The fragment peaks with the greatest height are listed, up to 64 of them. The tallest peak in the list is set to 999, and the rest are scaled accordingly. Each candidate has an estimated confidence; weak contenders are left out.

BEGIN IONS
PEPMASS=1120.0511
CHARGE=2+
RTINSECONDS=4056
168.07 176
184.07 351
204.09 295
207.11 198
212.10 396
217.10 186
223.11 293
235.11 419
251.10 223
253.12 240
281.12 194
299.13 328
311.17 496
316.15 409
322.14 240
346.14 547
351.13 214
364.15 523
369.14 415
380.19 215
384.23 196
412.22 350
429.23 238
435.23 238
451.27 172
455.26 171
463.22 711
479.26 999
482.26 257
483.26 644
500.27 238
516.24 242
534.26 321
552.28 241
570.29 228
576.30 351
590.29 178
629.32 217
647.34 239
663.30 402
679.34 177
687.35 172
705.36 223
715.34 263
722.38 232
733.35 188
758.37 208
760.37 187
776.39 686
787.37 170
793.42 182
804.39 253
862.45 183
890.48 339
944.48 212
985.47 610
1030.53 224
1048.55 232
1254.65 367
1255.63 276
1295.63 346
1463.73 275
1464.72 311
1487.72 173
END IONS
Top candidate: FSEVIAEPAPNVPSNLASYAY, probability 0.99
Mods: none; Theoretical neutral mass: 2238.0845 Da; Bond coverage: 10 of 20; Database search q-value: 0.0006; Stretches of unproven order: F1-S2, P8-A9, P10-V12, P13-N15, L16-Y19, A20-Y21
Peak labels:
479.26 → int PAPNV
463.22 → b4
776.39 → b7
483.26 → int PSNLA
985.47 → y9
346.14 → b3-H2O
364.15 → b3
311.17 → int PNV
235.11 → b2
316.15 → int SEV
1254.65 → b12
576.30 → b5
412.22 → int PSNL
1295.63 → y12
299.13 → int PSN
1464.72 → y14+i
1463.73 → y14
322.14 → int ASY
253.12 → y2
647.34 → b6
435.23 → a4
429.23 → int SEVI
570.29 → int PSNLAS
380.19 → int PAPN
944.48 → b9
758.37 → b7-H2O
207.11 → a2
281.12 → int PSN-H2O
217.10 → b2-H2O
687.35 → y6

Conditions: The digest was prepared with trypsin. The method of fragmentation was HCD.